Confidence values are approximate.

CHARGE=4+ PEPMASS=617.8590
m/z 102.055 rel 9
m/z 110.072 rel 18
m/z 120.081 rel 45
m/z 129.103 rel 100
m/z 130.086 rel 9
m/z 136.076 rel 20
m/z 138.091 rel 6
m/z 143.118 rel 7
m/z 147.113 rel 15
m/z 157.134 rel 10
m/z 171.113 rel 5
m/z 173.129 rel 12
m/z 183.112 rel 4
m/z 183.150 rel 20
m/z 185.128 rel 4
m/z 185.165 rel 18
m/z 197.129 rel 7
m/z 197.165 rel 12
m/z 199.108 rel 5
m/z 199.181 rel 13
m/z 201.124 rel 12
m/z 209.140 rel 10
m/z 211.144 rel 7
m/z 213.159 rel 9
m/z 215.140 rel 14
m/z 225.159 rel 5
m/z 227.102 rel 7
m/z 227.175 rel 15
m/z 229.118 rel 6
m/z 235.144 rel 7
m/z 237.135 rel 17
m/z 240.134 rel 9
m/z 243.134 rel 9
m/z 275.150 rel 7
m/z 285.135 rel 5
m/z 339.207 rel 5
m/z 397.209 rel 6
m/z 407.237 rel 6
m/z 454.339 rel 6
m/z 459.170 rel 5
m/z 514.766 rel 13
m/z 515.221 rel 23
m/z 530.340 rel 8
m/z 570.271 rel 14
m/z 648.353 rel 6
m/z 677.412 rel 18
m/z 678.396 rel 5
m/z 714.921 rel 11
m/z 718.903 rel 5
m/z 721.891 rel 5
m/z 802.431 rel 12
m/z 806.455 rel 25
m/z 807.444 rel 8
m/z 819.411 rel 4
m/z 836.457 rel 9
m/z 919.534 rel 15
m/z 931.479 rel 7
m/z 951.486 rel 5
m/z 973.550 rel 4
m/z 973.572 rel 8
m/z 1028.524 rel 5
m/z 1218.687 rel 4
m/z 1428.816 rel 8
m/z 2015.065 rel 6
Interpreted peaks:
- 147.113: y(1) +K
- 530.340: y(4) +NLR
- 677.412: y(5) +F
- 339.207: y(5)^2+
- 806.455: y(6) +E
- 919.534: y(7) +L
- 1218.687: y(10) +ADI
- 1428.816: y(12) +PI
- 714.921: y(12)^2+
- 2015.065: y(17)
- 454.339: b(4)
- 718.903: b(13)^2+
- 129.103: y(1)-H2O
- 130.086: y(1)-NH3
- 225.159: b(2)-NH3
- 397.209: PIAD internal
- 459.170: VDDE internal
- 102.055: immonium E
- 120.081: immonium F
Candidates:
  KILVVDDEKPIADILEFNLRK [90%]
Modifications: none | Chemical formula: C113H190N28O33 | Explained intensity: 42% | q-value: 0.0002 | Organism: Bacillus subtilis | Measured neutral mass: 2467.407 Da

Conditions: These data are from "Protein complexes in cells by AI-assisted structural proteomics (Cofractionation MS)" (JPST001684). The sample was taken from Bacillus subtilis subsp. subtilis str. 168. Sample details: strain: 168. The peptides result from digestion with trypsin. MS instrument: Q Exactive.